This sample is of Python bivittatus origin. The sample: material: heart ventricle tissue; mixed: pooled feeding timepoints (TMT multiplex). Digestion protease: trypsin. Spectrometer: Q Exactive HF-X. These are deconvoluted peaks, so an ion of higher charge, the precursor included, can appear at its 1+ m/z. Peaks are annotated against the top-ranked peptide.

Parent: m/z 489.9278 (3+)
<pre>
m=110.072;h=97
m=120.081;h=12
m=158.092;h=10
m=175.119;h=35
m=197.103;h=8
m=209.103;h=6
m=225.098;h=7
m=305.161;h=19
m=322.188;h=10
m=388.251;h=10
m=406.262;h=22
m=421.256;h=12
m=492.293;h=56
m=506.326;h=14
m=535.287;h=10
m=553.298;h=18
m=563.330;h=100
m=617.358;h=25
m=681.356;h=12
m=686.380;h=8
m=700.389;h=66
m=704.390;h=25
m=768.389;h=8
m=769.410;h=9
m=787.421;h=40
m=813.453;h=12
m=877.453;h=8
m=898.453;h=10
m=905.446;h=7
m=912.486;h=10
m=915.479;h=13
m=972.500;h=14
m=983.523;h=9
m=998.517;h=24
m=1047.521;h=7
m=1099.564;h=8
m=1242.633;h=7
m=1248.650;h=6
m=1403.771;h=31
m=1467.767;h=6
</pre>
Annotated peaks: y5 = 563.330 | imm(H) = 110.072 | y6 = 700.389 | y4 = 492.293 | y7 = 787.421 | y1 = 175.119 | b3-CH4SO = 617.358 | b4-CH4SO = 704.390 | y9-CH4SO = 998.517 | b1 = 406.262 | y2-NH3 = 305.161 | b2 = 553.298 | y8 = 915.479 | y3 = 421.256 | imm(F) = 120.081 | b3 = 681.356 | b2-H2O = 535.287 | y2 = 322.188 | y8-NH3 = 898.453 | y1-NH3 = 158.092 | b6-CH4SO = 912.486 | y7-H2O = 769.410 | b7-CH4SO = 983.523 | internal SH-CO = 197.103 | b4 = 768.389 | a5 = 877.453 | b7 = 1047.521 | b5 = 905.446 | internal SH = 225.098 | precursor = 1467.767 | internal HA = 209.103
Leading candidate: [TMTpro]-TM[Oxidation]QSHAAVFR - 99%
Modifications: a TMTpro tag on the N-terminus and oxidation on M2
Calculated monoisotopic mass: 1466.7625 Da
Explained intensity: 86%
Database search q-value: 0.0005